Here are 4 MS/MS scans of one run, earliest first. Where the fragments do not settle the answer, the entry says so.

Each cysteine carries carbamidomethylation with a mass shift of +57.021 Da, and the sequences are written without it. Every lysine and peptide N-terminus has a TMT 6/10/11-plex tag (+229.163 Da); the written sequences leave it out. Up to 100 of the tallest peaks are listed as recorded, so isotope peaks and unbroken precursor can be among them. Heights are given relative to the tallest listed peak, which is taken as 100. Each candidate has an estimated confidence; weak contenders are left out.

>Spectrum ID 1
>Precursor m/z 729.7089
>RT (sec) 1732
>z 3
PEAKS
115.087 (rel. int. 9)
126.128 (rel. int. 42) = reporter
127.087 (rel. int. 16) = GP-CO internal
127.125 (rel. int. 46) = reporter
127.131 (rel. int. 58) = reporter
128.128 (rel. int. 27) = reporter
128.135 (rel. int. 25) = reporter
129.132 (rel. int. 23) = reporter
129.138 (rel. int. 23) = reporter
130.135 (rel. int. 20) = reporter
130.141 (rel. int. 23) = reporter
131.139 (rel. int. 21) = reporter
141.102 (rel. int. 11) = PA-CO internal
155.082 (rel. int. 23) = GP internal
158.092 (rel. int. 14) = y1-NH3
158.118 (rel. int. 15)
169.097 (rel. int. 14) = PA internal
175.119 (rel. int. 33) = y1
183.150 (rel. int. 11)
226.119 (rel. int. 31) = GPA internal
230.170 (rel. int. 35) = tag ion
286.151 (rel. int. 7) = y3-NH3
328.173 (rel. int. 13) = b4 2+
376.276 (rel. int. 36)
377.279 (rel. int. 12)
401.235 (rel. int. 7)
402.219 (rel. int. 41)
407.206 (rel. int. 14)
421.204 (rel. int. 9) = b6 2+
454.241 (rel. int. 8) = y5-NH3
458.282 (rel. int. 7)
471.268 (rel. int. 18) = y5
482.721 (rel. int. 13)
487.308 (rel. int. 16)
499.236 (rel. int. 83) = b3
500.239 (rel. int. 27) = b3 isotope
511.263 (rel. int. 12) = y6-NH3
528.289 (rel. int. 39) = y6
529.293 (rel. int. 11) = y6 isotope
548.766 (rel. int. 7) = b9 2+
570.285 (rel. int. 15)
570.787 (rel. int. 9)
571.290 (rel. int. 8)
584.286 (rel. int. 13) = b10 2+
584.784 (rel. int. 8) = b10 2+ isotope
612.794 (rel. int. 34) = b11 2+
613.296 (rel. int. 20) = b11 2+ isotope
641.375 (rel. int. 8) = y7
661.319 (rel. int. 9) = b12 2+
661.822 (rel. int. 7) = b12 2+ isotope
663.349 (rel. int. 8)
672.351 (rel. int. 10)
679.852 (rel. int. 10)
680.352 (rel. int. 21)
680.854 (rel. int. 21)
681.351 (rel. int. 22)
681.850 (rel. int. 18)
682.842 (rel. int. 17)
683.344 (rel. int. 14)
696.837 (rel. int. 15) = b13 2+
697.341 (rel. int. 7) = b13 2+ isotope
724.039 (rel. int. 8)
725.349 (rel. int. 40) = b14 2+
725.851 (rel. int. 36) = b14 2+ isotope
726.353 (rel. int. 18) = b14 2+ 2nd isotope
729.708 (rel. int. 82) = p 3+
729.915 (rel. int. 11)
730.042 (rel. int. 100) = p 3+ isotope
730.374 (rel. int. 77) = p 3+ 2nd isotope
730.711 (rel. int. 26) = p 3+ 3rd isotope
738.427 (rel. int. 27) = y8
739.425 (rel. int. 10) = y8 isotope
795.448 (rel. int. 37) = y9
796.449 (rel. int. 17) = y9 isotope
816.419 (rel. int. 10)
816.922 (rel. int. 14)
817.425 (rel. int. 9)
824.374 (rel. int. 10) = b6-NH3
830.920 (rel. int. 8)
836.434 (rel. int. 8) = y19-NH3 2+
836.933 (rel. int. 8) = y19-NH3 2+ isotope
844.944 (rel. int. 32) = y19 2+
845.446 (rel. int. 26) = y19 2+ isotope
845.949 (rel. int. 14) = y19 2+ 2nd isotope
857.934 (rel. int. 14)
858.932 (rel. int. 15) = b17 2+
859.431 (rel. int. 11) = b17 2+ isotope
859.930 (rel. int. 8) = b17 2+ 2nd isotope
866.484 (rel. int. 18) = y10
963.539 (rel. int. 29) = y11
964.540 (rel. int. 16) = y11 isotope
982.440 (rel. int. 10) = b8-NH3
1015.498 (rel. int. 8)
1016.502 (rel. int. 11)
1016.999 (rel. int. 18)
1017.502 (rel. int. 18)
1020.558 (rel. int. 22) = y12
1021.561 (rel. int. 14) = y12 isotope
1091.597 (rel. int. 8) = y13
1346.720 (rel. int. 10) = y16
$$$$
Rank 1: N[Ammonia-loss]GDRGETGPAGPAGPIGPAGAR
ID confidence: 60%
Other possibilities: none found

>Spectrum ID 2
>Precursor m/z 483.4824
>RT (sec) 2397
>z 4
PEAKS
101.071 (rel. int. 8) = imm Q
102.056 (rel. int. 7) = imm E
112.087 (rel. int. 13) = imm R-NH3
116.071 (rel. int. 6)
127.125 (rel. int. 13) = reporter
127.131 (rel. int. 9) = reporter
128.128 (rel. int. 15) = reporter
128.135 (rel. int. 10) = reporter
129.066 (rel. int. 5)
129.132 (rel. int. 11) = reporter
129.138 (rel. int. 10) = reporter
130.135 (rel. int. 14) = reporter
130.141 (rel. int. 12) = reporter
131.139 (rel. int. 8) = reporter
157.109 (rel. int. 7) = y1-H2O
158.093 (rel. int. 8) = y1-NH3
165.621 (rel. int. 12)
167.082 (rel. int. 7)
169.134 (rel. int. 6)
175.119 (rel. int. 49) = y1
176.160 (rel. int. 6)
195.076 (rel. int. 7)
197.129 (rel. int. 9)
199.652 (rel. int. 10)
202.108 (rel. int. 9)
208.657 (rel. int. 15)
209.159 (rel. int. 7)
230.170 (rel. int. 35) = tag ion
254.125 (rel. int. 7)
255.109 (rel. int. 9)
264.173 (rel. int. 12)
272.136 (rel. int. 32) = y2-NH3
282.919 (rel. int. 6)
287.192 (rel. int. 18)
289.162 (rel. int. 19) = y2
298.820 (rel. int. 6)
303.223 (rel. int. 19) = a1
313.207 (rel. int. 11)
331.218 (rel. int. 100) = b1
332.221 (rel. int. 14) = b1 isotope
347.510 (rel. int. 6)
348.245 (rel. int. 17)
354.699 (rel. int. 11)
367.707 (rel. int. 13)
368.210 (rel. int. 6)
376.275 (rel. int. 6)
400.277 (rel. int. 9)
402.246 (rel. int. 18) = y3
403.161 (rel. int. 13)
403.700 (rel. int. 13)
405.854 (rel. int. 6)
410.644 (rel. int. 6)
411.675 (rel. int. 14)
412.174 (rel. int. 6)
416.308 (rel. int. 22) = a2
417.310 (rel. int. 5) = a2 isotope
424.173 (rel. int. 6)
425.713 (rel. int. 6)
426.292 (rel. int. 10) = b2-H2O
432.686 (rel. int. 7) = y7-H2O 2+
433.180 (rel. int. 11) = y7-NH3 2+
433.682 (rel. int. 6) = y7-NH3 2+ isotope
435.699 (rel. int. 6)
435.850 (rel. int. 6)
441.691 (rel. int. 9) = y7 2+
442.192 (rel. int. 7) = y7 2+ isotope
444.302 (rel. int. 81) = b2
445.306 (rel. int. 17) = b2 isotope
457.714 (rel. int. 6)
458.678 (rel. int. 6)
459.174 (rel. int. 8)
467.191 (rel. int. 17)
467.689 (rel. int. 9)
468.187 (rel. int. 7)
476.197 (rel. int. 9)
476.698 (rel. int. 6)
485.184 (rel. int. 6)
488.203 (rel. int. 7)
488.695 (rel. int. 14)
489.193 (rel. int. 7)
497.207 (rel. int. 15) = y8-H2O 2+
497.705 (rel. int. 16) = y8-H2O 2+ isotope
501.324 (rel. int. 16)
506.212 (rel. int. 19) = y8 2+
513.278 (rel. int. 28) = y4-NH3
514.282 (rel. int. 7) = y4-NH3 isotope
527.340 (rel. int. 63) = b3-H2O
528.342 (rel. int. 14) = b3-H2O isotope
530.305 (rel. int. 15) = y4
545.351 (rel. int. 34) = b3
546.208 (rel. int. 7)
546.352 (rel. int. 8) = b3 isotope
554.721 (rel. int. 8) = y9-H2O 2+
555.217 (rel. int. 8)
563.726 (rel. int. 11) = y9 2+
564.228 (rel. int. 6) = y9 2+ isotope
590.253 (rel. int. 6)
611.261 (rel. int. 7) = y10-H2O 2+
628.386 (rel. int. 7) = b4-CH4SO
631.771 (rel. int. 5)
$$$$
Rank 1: TITM[Oxidation]LDEQGEQLNR with a calcium ion in place of two protons (+37.947 Da); the site is not settled
ID confidence: 90%
Other possibilities: none found
Protein's organism: Mus musculus

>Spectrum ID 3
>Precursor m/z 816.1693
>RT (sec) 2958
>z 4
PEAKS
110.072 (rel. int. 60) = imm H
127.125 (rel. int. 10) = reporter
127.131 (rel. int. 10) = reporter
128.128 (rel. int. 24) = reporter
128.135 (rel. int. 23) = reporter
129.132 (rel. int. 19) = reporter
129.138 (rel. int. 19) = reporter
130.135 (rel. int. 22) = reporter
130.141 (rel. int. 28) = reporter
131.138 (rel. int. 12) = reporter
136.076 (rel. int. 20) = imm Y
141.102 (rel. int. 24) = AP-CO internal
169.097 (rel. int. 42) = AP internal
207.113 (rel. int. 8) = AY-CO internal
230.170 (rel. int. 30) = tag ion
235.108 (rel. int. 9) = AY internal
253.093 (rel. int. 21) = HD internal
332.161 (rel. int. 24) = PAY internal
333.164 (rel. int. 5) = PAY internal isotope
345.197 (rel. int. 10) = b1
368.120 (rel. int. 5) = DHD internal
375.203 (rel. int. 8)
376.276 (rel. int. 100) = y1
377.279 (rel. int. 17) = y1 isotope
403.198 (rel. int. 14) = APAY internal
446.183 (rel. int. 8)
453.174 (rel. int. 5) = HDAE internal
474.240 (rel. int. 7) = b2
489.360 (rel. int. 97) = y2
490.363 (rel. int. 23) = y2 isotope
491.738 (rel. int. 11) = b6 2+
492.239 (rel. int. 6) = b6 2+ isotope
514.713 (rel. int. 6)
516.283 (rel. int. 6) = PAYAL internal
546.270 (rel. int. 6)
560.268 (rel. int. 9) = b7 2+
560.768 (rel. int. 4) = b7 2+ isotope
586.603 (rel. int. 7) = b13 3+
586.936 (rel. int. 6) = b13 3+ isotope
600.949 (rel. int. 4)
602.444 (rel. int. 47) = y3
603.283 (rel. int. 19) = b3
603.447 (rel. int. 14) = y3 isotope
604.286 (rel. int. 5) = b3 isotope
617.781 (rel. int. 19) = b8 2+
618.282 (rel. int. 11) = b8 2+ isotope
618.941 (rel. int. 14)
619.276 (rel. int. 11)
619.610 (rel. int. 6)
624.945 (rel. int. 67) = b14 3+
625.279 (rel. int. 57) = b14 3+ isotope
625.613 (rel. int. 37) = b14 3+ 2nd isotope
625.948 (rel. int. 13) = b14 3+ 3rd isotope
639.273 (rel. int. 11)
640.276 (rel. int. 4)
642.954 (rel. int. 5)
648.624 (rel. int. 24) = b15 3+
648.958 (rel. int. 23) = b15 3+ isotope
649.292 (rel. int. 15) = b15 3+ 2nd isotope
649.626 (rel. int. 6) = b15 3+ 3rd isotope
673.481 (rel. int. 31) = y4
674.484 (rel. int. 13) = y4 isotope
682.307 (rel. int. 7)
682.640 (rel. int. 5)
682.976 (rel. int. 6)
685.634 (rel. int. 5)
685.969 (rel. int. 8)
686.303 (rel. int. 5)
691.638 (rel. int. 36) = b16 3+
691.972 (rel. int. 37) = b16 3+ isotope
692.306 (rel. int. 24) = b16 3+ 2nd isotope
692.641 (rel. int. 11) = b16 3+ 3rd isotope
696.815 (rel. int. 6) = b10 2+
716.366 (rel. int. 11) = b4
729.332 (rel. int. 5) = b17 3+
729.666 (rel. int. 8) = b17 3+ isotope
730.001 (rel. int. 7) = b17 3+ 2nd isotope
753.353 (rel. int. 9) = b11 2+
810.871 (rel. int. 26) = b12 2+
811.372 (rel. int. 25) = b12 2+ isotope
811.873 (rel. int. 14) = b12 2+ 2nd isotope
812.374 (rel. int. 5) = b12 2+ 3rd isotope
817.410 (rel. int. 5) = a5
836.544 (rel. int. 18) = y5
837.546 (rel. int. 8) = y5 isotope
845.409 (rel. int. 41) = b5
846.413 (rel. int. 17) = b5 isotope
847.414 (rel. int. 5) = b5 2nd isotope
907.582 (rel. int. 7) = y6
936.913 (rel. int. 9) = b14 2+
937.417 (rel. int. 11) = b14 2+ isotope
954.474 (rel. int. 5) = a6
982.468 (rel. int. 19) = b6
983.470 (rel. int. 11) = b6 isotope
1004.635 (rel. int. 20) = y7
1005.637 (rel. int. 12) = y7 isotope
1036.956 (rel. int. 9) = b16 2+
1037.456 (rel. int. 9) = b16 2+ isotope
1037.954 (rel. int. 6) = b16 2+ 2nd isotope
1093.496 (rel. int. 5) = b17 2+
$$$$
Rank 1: DEELEHHDTGLDHDAELAPAYALLK selected as M+1
ID confidence: 99%
Other possibilities: none found
Theoretical neutral mass: 3259.6403 Da
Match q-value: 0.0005
Protein's organism: Mus musculus

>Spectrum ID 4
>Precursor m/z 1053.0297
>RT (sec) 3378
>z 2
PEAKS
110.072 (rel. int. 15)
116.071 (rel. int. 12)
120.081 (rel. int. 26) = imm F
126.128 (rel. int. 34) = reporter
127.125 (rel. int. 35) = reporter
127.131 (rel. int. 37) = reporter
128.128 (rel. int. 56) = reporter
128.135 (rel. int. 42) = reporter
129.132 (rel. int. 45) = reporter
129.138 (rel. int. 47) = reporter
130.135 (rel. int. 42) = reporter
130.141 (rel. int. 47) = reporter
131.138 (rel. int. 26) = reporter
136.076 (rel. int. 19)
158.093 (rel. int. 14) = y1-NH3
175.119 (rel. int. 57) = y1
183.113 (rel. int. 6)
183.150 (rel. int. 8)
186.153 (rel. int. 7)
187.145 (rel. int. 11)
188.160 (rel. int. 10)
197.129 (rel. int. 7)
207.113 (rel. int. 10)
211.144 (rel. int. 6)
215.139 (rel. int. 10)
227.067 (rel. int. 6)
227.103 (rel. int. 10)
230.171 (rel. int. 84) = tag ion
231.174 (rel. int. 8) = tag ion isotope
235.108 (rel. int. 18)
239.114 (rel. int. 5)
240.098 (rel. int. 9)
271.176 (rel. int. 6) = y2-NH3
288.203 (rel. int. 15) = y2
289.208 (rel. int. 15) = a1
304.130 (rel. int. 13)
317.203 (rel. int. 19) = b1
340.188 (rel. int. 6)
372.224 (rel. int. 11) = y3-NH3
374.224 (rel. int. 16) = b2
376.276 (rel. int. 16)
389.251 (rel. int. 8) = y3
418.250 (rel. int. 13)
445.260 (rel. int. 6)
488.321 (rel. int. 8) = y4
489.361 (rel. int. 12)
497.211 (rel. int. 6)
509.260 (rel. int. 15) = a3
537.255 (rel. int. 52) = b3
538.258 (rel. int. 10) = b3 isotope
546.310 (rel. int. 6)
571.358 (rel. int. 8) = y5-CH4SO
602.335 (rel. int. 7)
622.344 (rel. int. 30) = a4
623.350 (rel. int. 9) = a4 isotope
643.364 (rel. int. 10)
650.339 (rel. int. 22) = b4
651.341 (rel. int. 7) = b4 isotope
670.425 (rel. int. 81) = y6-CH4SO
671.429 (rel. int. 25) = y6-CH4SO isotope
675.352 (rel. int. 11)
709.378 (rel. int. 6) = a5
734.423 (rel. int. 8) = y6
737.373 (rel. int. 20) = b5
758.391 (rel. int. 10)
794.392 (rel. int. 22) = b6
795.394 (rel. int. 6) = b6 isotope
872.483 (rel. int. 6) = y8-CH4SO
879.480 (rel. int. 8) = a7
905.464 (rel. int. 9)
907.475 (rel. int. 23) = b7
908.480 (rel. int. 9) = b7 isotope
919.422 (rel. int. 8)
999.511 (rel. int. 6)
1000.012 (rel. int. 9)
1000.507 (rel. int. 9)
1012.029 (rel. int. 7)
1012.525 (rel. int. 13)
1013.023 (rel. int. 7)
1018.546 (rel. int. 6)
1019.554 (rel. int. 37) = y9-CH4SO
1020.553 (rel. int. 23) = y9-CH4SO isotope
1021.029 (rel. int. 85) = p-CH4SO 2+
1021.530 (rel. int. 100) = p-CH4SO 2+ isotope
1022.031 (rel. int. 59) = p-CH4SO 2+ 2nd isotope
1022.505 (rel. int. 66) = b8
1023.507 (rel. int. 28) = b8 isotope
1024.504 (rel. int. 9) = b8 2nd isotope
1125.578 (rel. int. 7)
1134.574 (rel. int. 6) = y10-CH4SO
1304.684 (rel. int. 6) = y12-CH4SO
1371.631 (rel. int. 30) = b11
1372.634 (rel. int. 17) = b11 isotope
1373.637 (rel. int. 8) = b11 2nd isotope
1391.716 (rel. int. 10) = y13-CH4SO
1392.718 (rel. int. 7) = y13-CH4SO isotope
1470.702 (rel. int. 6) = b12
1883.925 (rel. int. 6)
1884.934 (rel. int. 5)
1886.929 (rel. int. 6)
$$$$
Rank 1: SGM[Dioxidation]ISGLDFSDVM[Oxidation]VTIR
ID confidence: 90%
Other possibilities: none found
Theoretical neutral mass: 2104.0383 Da
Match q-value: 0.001
Protein's organism: Mus musculus

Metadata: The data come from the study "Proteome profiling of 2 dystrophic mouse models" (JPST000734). The biological source of the sample is Mus musculus. Sample details: strain: C57BL/6 background; material: tibialis anterior muscle; health: mixed: healthy and Duchenne muscular dystrophy models; time: 16 weeks of age; multiplexed genotypes: wild type, mdx, mdx52 (3 mice each); fraction: IEF fraction 26. The protease here was trypsin. MS2 spectra: HCD, acquired on Q Exactive.